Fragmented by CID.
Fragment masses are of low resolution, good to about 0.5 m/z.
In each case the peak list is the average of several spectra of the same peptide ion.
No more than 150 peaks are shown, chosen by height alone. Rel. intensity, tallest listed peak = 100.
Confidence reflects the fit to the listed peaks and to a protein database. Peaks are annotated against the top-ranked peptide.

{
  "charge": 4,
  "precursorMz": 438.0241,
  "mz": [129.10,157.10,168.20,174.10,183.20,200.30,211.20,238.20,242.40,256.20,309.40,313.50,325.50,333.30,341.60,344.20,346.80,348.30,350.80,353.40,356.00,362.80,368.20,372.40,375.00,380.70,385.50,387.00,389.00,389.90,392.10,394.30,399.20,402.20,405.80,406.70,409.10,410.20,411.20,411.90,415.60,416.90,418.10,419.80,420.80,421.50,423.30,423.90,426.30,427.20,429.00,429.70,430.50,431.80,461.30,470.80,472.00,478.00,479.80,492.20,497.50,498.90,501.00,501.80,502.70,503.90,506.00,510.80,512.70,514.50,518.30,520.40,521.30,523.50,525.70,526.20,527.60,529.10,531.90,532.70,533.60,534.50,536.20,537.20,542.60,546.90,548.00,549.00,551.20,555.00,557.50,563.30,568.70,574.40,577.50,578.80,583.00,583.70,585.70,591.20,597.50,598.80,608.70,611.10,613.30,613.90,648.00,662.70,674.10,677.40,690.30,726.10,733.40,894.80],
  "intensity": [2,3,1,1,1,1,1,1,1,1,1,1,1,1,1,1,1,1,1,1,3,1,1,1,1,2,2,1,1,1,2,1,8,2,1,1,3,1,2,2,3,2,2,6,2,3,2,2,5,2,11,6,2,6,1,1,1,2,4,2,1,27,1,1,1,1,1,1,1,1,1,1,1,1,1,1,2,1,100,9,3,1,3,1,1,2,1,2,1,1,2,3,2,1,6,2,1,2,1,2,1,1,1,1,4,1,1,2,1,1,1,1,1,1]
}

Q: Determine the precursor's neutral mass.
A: First m/z − 1.00728, then × 4: 1748.067 Da.

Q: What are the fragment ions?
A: 157.10 b2, 356.00 b9 2+, 426.30 b5, 479.80 y14 3+, 498.90 y15 3+, 531.90 y16 3+, 549.00 y10 2+, 577.50 y11 2+

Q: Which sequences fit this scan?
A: GVVGIVAGGGRIDKPLLK (0.98)

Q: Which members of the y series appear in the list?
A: y10, y11, y14, y15 and y16.

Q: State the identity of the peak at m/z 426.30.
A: mz=426.30; ion=b5; description=the first 5 residues (GVVGI), charge 1+